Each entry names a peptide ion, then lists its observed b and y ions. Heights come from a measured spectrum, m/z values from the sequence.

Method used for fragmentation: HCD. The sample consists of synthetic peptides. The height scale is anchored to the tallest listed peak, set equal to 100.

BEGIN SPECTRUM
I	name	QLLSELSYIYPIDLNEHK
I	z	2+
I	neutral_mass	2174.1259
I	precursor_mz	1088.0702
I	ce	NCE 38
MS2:
147.113 : 8% y1
242.150 : 89% b2
284.172 : 56% y2
355.234 : 57% b3
413.214 : 8% y3
442.266 : 7% b4
527.257 : 50% y4
571.309 : 15% b5
640.341 : 54% y5
755.368 : 36% y6
965.505 : 100% y8
967.499 : 5% y16²⁺
1128.568 : 55% y9
1241.652 : 16% y10
1491.748 : 6% y12
END SPECTRUM

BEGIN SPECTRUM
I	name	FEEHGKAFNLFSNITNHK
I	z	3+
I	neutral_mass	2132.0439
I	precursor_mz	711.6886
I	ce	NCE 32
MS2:
147.113 : 23% y1
277.118 : 38% b2
284.172 : 26% y2
398.215 : 12% y3
406.161 : 7% b3
473.725 : 8% b8²⁺
499.262 : 40% y4
543.220 : 9% b4
587.288 : 30% b10²⁺
612.346 : 24% y5
726.389 : 30% y6
795.923 : 9% y14²⁺
813.421 : 100% y7
864.452 : 13% y15²⁺
946.442 : 28% b8
960.490 : 73% y8
1060.485 : 20% b9
1073.574 : 11% y9
END SPECTRUM

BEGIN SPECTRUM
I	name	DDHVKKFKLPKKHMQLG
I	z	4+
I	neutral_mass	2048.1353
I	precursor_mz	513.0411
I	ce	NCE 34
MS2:
189.123 : 65% y2
231.061 : 10% b2
317.182 : 3% y3
362.193 : 29% b6²⁺
368.120 : 100% b3
435.727 : 15% b7²⁺
446.263 : 11% b11³⁺
467.188 : 46% b4
469.766 : 18% y8²⁺
488.961 : 11% b12³⁺
499.775 : 34% b8²⁺
526.308 : 8% y9²⁺
534.647 : 13% b13³⁺
556.317 : 71% b9²⁺
578.328 : 24% b14³⁺
585.281 : 6% y5
590.355 : 23% y10²⁺
595.283 : 11% b5
604.843 : 8% b10²⁺
607.034 : 11% y15³⁺
621.014 : 44% b15³⁺
658.708 : 10% b16³⁺
663.889 : 11% y11²⁺
668.890 : 6% b11²⁺
713.376 : 5% y6
723.378 : 9% b6
732.938 : 6% b12²⁺
938.524 : 11% y8
1111.626 : 7% b9
END SPECTRUM

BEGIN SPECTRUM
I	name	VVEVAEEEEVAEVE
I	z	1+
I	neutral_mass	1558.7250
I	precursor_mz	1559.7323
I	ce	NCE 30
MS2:
199.144 : 12% b2
328.187 : 68% b3
427.255 : 37% b4
498.292 : 42% b5
627.335 : 51% b6
756.377 : 61% b7
885.420 : 83% b8
1014.463 : 100% b9
1113.531 : 30% b10
1184.568 : 13% b11
END SPECTRUM

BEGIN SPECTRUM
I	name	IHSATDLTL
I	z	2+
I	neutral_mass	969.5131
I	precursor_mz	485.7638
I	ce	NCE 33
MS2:
132.102 : 51% y1
233.150 : 54% y2
251.150 : 47% b2
313.151 : 3% b6²⁺
338.182 : 14% b3
409.219 : 7% b4
420.217 : 14% b8²⁺
510.267 : 6% b5
625.294 : 100% b6
720.377 : 15% y7
738.378 : 46% b7
839.426 : 7% b8
END SPECTRUM